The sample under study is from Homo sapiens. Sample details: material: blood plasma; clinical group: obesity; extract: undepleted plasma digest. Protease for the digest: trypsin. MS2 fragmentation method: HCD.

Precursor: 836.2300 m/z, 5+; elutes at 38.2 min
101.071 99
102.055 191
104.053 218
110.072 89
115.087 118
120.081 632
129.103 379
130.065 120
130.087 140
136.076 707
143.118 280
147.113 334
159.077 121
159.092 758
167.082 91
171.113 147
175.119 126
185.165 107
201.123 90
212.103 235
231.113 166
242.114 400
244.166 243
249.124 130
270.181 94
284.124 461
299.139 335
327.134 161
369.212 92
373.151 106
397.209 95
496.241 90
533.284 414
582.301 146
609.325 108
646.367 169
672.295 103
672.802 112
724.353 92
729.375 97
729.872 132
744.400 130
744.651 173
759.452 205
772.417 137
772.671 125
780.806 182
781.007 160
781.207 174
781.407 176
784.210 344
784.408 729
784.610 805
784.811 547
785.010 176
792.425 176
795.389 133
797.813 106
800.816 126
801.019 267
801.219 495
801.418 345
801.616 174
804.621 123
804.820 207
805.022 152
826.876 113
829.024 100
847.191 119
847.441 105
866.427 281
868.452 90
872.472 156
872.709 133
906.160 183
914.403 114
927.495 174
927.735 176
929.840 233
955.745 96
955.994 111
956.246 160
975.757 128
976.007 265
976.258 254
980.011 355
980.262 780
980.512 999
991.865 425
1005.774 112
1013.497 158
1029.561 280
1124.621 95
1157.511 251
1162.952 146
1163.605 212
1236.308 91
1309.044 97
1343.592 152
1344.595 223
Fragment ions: {"y1+ +R": 175.119, "y4+ +PFN": 533.284, "y5+ +I": 646.367, "y6+ +I": 759.452, "y20+++": 872.472, "y21+++ +T": 906.160, "y22+++ +A": 929.840, "y23+++ +W": 991.865, "y24+++ +I": 1029.561, "y28+++": 1162.952, "y30+++ +GY": 1236.308, "y32^5 +PN": 784.408, "y33^5 +T": 804.621, "b2+ +AS": 159.077, "b3-H2O+": 242.114, "imm. M": 104.053, "imm. F": 120.081, "imm. Y": 136.076, "imm. W": 159.092, "y32^5 M+1": 784.610, "y32^5 M+2": 784.811, "y32^5 M+3": 785.010, "y33^5 M+1": 804.820, "y33^5 M+2": 805.022}
Best candidate: ASTPNGYDN(+0.98)GIIWATWKTRWYSMKKTTMKIIPFNR
How sure: 45%
Competing matches: ASTPN(+0.98)GYDNGIIWATWKTRWYSMKKTTMKIIPFNR 40%; ASTPNGYDNGIIWATWKTRWYSMKKTTMKIIPFNR with an M+1 precursor 5%
Taxon: Homo sapiens | Precursor neutral mass: 4176.114 Da